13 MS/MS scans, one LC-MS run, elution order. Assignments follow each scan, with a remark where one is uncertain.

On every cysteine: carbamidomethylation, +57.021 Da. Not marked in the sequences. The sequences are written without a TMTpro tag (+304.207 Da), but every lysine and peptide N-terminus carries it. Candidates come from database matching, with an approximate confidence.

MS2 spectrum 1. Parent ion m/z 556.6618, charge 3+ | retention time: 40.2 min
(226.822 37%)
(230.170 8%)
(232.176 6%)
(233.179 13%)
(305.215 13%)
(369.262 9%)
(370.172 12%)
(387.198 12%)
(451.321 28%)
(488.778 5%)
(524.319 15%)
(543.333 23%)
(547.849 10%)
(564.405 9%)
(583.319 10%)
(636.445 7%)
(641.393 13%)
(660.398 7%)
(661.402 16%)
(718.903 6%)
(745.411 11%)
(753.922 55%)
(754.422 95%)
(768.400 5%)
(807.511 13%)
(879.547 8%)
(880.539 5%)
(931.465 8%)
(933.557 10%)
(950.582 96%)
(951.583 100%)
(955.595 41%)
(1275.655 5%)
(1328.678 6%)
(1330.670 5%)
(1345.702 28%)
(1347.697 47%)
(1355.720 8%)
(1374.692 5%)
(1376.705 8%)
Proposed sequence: KYGQPVPDR [0.90]
Monoisotopic mass: 1666.9652 Da
Peak labels: y3 (387.20), y5 (583.32), y7 (768.40), y8 (931.47), b1++ (369.26), b4++ (543.33), b6++ (641.39), y3-NH3 (370.17), cleaved tag (305.22)

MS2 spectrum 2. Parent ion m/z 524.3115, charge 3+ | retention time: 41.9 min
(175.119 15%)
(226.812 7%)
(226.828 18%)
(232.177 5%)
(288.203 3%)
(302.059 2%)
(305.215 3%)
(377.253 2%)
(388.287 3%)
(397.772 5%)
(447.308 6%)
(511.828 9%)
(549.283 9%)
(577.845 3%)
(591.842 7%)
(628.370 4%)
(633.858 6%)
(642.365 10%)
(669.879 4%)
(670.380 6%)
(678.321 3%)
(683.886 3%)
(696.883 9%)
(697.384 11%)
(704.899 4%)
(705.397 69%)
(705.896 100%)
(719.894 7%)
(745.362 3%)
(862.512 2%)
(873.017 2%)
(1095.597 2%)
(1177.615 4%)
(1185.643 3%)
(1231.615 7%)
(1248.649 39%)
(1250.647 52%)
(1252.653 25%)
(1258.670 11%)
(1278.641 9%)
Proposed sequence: GKVECTLR [0.90]
Monoisotopic mass: 1569.9158 Da
Peak labels: y1 (175.12), y2 (288.20), y4 (549.28), y5 (678.32), b2++ (397.77), b3++ (447.31), b4++ (511.83), b5++ (591.84), b6++ (642.37), b6-NH3++ (633.86), cleaved tag (305.22)

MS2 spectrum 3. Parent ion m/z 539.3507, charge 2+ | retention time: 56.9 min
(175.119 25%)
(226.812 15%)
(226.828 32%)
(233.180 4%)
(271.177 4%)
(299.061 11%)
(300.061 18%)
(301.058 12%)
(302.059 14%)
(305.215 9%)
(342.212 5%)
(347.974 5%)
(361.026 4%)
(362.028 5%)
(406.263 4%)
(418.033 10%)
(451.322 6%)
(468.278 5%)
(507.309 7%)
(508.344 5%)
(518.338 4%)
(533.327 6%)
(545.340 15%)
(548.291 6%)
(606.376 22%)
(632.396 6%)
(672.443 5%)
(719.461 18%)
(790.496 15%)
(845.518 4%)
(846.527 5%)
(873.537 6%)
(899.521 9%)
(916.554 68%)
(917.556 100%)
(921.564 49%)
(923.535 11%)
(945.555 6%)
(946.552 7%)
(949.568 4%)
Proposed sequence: TTVIALR [0.98]
Monoisotopic mass: 1076.6878 Da
Peak labels: y1 (175.12), y6 (672.44), b1 (406.26), b2 (507.31), b3 (606.38), b4 (719.46), b5 (790.50), y2-NH3 (271.18), y3-NH3 (342.21), cleaved tag (305.22)

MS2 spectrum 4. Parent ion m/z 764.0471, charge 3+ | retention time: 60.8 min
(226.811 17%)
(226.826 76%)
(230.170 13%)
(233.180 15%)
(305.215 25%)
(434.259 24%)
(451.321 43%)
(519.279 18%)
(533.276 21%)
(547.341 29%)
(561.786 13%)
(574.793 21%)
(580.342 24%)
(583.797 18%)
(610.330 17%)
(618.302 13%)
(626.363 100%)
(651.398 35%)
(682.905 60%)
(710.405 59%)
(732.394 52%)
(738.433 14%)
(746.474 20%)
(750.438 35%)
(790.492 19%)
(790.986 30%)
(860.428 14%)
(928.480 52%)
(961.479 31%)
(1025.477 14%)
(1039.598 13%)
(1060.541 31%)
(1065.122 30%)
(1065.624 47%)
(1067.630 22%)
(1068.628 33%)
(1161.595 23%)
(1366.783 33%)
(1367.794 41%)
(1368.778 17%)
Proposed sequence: FQYGQHTVTLETGM[+15.9949]MAR [0.45] / FQYGQHTVTLETGMM[+15.9949]AR [0.45]
Same sequence; the site is what is uncertain.
Peak labels under the best match: y9 (1025.48), b2 (580.34), b5 (928.48), b6++ (533.28), b7++ (583.80), y6-CH4SO (618.30), y8-CH4SO (860.43), y9-CH4SO (961.48), y10-CH4SO (1060.54), y11-CH4SO (1161.60), b7-H2O++ (574.79), cleaved tag (305.22)

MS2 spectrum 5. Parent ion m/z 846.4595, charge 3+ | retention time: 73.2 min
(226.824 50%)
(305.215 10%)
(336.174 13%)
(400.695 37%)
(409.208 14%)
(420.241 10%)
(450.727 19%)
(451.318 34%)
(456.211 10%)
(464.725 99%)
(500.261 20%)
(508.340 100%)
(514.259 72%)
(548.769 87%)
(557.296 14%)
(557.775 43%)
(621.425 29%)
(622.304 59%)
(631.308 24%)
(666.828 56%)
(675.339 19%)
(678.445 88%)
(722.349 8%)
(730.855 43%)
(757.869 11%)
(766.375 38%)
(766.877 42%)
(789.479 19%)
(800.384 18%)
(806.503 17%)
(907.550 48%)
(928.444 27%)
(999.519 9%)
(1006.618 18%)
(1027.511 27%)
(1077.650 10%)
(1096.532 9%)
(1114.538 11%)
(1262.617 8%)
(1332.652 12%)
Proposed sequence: DHNEQVSFAQAVTQGLGK [0.99]
Monoisotopic mass: 2536.3531 Da
Peak labels: y1 (451.32), y2 (508.34), y3 (621.43), y4 (678.45), y5 (806.50), y6 (907.55), y7 (1006.62), y8 (1077.65), b1 (420.24), b2 (557.30), b3++ (336.17), b4 (800.38), b4++ (400.70), b5 (928.44), b5++ (464.73), b6 (1027.51), b6++ (514.26), b7 (1114.54), b7++ (557.78), b8++ (631.31), b9 (1332.65), b9++ (666.83), b10++ (730.86), b11++ (766.38), y5-NH3 (789.48), b5-NH3++ (456.21), b7-H2O (1096.53), b7-H2O++ (548.77), b8-H2O++ (622.30), b10-NH3++ (722.35), a6 (999.52), cleaved tag (305.22), b11++ isotope (766.88)

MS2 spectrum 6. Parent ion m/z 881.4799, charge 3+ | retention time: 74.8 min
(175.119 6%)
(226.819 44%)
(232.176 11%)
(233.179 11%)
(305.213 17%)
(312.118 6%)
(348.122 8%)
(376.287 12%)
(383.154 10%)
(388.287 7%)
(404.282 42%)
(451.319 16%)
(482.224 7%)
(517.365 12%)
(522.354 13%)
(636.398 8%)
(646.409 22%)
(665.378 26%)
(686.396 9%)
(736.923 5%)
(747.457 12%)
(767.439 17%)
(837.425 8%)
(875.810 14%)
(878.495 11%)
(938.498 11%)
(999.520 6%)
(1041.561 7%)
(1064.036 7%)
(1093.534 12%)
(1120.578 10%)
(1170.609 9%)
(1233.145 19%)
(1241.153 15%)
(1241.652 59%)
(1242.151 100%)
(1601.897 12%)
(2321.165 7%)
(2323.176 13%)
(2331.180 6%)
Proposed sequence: VIETMYETGKDMNAK [0.99]
Monoisotopic mass: 2641.4277 Da
Peak labels: y1 (451.32), y2 (522.35), y3 (636.40), y4 (767.44), y7++ (686.40), y8++ (736.92), b1 (404.28), b2 (517.37), b3 (646.41), b4 (747.46), b5 (878.50), b6 (1041.56), b7 (1170.61), b11++ (938.50), a1 (376.29), precursor-NH3+++ (875.81), cleaved tag (305.21)

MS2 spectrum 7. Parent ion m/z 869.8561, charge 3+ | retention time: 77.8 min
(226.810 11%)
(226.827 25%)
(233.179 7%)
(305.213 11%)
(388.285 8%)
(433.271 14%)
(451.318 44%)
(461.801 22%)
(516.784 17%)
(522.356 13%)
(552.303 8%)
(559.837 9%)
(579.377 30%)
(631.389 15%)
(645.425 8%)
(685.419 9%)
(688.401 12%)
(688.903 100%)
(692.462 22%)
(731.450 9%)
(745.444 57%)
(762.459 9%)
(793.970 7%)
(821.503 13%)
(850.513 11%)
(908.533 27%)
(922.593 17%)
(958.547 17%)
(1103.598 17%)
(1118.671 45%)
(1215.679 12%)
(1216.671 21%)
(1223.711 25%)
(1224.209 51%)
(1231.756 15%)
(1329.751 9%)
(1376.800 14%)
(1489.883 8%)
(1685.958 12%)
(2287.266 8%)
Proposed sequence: QGKPLEDLPLSELQK [0.99]
Monoisotopic mass: 2606.5465 Da
Peak labels: y1 (451.32), y2 (579.38), y3 (692.46), y4 (821.50), y5 (908.53), y7 (1118.67), y7++ (559.84), y8 (1231.76), y12 (1685.96), b1 (433.27), b3 (922.59), b3++ (461.80), b6++ (631.39), b7 (1376.80), b7++ (688.90), b8 (1489.88), b8++ (745.44), b9++ (793.97), b10++ (850.51), b12++ (958.55), y9-NH3 (1329.75), cleaved tag (305.21)

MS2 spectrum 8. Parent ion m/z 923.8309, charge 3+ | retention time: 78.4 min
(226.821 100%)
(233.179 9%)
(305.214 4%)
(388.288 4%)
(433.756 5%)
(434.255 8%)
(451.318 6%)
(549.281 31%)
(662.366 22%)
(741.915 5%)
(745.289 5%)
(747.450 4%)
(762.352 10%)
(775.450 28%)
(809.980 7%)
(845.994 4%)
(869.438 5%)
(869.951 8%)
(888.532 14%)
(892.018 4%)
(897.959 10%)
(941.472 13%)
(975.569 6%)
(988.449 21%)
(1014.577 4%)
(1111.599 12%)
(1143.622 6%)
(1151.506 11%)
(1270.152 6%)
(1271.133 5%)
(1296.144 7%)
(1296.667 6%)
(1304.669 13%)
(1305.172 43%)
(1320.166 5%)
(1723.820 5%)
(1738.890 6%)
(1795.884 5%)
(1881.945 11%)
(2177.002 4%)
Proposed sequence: EDLLISGPGKYPEYNFYR [0.99]
Monoisotopic mass: 2768.4671 Da
Peak labels: y5 (762.35), y7 (988.45), y8 (1151.51), y11++ (869.44), y12++ (897.96), y13 (1881.95), y13++ (941.47), b1 (434.26), b2 (549.28), b3 (662.37), b4 (775.45), b5 (888.53), b6 (975.57), b10++ (809.98), b7-H2O (1014.58), a4 (747.45), cleaved tag (305.21)

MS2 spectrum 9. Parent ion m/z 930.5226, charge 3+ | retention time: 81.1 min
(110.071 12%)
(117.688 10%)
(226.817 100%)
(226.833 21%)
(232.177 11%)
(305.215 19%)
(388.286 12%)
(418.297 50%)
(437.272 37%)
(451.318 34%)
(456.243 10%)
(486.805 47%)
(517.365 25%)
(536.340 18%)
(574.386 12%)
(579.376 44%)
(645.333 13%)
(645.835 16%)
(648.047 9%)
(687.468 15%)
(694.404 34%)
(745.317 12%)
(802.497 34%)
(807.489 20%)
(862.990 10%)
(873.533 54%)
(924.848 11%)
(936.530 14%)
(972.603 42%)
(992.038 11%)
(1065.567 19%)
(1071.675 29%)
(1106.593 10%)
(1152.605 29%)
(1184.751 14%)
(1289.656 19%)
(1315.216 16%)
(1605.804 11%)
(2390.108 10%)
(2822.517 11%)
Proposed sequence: IVGIDAVVLSTQHSEEIDQK [0.99]
Monoisotopic mass: 2788.5468 Da
Peak labels: y1 (451.32), y2 (579.38), y3 (694.40), y4 (807.49), y5 (936.53), y6 (1065.57), y7 (1152.61), y8 (1289.66), y8++ (645.33), y11 (1605.80), b1 (418.30), b2 (517.37), b3 (574.39), b4 (687.47), b5 (802.50), b6 (873.53), b7 (972.60), b8 (1071.68), b9 (1184.75), b14++ (862.99), b16++ (992.04), precursor-NH3+++ (924.85), H immonium (110.07), cleaved tag (305.22), y8++ isotope (645.84)

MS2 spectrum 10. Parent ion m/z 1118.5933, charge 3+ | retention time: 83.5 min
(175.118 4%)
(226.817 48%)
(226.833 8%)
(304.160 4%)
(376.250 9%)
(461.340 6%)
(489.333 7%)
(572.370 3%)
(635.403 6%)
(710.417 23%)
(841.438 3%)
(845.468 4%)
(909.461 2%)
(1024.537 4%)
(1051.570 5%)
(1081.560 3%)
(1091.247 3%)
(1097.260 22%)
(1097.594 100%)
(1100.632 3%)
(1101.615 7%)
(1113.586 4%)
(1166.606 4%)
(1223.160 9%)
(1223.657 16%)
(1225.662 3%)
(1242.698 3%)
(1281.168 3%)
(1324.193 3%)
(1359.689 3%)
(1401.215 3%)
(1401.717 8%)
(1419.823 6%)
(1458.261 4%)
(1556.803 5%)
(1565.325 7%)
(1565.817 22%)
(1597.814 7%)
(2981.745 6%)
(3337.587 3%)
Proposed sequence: AIM[+15.9949]ASDLGLNPNSAGSDIRVPLPPLTEER [0.90]
Monoisotopic mass: 3352.7621 Da
Peak labels: y1 (175.12), y2 (304.16), y7 (841.44), y9 (1051.57), y12 (1419.82), y12++ (710.42), y19++ (1024.54), y20++ (1081.56), y22++ (1166.61), y23++ (1223.16), y25++ (1324.19), y26++ (1359.69), b1 (376.25), b2 (489.33), b6 (909.46), b3-CH4SO (572.37), b6-CH4SO (845.47), b10-CH4SO (1242.70), a2 (461.34), precursor-CH4SO+++ (1097.26), y23++ isotope (1223.66)

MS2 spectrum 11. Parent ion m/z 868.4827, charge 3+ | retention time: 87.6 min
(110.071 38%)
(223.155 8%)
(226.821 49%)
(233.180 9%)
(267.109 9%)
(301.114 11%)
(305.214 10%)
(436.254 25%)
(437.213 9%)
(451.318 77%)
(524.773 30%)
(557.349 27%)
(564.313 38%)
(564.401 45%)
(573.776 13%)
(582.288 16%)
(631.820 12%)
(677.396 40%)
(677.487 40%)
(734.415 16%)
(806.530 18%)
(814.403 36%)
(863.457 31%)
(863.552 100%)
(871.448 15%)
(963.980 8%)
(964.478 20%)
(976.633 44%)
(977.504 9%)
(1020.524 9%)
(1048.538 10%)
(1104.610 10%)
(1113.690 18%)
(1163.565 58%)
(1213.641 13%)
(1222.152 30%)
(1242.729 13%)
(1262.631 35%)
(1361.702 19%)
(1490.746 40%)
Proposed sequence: MQLGENADVVEHLGELLK [0.99]
Monoisotopic mass: 2602.4286 Da
Peak labels: y1 (451.32), y2 (564.40), y3 (677.49), y4 (806.53), y5 (863.55), y6 (976.63), y7 (1113.69), y7++ (557.35), y8 (1242.73), b1 (436.25), b2 (564.31), b3 (677.40), b4 (734.42), b5 (863.46), b6 (977.50), b7 (1048.54), b8 (1163.57), b9 (1262.63), b10 (1361.70), b11 (1490.75), b12++ (814.40), b15++ (963.98), b16++ (1020.52), internal-EH (267.11), internal-GEN (301.11), internal-EHLG (437.21), H immonium (110.07), cleaved tag (305.21)

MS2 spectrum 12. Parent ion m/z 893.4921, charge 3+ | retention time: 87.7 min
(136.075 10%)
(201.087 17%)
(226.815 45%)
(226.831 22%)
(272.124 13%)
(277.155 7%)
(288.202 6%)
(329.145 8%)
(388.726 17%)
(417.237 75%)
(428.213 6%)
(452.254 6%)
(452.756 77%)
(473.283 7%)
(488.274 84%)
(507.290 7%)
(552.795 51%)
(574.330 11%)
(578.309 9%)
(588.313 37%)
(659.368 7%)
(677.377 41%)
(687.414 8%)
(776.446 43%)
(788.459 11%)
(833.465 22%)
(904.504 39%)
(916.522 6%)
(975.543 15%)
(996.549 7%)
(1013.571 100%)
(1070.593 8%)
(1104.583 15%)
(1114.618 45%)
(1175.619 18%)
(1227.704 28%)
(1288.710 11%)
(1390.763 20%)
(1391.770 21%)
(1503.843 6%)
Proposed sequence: EGSVVGAAEALYLTPQTITGQIR [0.99]
Monoisotopic mass: 2677.4611 Da
Peak labels: y2 (288.20), y4 (473.28), y5 (574.33), y6 (687.41), y7 (788.46), y8 (916.52), y9 (1013.57), y9++ (507.29), y10 (1114.62), y11 (1227.70), y12 (1390.76), y13 (1503.84), b3 (578.31), b4 (677.38), b5 (776.45), b6 (833.47), b7 (904.50), b8 (975.54), b9 (1104.58), b10 (1175.62), b11 (1288.71), y9-NH3 (996.55), b4-H2O (659.37), internal-AE (201.09), internal-AAE (272.12), internal-LY (277.16), internal-GAAE (329.15), internal-TPQT (428.21), Y immonium (136.08), y12 isotope (1391.77)

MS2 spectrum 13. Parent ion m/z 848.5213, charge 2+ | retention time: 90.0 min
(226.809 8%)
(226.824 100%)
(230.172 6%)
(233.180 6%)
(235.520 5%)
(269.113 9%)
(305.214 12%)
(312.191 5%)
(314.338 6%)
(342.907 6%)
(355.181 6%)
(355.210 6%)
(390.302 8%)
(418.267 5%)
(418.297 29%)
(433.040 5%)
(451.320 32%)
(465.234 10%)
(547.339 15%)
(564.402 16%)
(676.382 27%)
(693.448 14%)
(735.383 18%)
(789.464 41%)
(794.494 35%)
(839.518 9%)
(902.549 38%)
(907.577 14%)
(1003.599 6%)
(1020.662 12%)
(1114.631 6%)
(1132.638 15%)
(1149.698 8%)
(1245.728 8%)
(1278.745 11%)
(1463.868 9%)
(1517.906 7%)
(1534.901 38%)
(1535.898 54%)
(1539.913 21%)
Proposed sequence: IEELITELK [0.99]
Monoisotopic mass: 1695.0315 Da
Peak labels: y1 (451.32), y2 (564.40), y3 (693.45), y4 (794.49), y5 (907.58), y6 (1020.66), y7 (1149.70), y8 (1278.75), b1 (418.30), b2 (547.34), b3 (676.38), b4 (789.46), b5 (902.55), b6 (1003.60), b7 (1132.64), b8 (1245.73), b7-H2O (1114.63), a1 (390.30), precursor-H2O++ (839.52), cleaved tag (305.21)

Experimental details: enzyme=trypsin. Acquisition instrument: Orbitrap Fusion Lumos.